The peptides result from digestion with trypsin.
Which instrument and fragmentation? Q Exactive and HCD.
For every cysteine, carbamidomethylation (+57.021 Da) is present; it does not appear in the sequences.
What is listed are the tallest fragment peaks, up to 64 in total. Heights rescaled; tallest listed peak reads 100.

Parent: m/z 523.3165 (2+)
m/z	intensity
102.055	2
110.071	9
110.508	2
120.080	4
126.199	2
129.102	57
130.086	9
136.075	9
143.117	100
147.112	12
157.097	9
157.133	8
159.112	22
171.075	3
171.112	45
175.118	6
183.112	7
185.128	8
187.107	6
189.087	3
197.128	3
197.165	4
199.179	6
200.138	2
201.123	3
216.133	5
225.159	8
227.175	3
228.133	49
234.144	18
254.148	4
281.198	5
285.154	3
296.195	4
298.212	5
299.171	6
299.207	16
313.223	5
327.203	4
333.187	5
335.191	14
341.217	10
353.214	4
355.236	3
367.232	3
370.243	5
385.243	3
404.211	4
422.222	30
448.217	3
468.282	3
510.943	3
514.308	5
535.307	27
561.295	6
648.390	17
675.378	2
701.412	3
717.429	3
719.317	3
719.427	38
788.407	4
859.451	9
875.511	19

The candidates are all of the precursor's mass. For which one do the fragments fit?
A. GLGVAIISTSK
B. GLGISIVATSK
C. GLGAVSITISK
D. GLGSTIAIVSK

Answer: A

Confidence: 0.99
Peak identities: 129.102 y_1-H2O, 130.086 y_1-NH3, 143.117 a_2, 147.112 y_1, 157.097 int GV, 157.133 int AI-CO, 171.075 int ST-H2O, 171.112 b_2, 183.112 int IS-H2O, 185.128 int AI, 189.087 int ST, 199.179 int II-CO, 200.138 a_3, 201.123 int IS, 216.133 y_2-H2O, 227.175 int II, 228.133 b_3, 234.144 y_2, 298.212 int AII, 299.207 a_4, 327.203 b_4, 335.191 y_3, 341.217 int LGVA, 385.243 int AIIS, 404.211 y_4-H2O, 422.222 y_4, 514.308 precursor-H2O^2, 535.307 y_5, 648.390 y_6, 701.412 y_7-H2O, 719.427 y_7, 875.511 y_9